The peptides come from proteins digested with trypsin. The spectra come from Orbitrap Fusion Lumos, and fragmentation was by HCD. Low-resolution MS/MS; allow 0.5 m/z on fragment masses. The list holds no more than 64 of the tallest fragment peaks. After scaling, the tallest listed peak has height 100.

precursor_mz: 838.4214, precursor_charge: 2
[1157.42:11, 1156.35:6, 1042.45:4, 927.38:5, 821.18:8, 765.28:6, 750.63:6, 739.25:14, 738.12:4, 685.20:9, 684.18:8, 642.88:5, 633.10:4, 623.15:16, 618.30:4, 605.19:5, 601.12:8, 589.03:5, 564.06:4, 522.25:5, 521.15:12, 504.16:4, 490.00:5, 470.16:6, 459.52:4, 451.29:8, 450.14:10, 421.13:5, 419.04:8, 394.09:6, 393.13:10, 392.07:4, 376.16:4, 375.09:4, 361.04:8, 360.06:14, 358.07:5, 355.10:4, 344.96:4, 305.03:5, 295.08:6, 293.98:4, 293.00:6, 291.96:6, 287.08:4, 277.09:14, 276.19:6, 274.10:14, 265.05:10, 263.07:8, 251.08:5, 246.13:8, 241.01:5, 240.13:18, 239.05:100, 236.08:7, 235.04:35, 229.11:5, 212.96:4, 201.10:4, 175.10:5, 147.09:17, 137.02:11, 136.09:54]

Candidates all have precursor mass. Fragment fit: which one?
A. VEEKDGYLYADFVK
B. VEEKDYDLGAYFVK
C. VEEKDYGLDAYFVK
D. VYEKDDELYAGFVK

Answer D: VYEKDDELYAGFVK. b and y ion matches: 8 for A, 8 for B, 8 for C and 12 for D.

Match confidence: high
Matched peaks:
136.09  Imm-Y
147.09  y1
229.11  y2-NH3
235.04  a2
246.13  y2
263.07  b2
392.07  b3
393.13  y3
450.14  y4
504.16  y5-NH3
521.15  y5
522.25  y5 M+1
618.30  b5-NH3
684.18  y6
1156.35  y10